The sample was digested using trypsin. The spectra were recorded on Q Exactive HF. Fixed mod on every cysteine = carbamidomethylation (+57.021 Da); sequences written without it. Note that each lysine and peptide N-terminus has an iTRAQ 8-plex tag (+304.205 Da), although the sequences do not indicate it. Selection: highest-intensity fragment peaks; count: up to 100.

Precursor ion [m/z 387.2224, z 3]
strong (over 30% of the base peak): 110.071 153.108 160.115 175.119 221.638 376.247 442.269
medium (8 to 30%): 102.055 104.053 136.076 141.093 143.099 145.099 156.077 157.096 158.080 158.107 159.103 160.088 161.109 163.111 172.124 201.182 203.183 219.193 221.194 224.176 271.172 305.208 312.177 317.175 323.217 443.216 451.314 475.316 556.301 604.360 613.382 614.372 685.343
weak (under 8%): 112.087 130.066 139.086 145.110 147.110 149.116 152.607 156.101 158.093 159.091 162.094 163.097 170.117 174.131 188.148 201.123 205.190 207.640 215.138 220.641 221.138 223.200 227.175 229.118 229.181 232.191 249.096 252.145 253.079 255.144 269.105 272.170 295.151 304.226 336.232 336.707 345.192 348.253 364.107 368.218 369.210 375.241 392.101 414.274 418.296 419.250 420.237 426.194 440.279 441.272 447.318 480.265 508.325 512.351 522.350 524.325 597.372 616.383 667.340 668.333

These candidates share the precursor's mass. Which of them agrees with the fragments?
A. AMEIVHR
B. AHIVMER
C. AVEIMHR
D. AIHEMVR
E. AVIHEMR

AVEIMHR, option C.

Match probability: 99%
Interpreted peaks: {"imm(E)": 102.055, "imm(M)": 104.053, "imm(H)": 110.071, "imm(R-NH3)": 112.087, "y1-NH3+": 158.093, "y1+": 175.119, "y5+++": 229.118, "y2-NH3+": 295.151, "y2+": 312.177, "a1+": 348.253, "b1+": 376.247, "y3-NH3+": 426.194, "y3+": 443.216, "a2+": 447.318, "b2+": 475.316, "y4+": 556.301, "b3+": 604.360, "y5+": 685.343}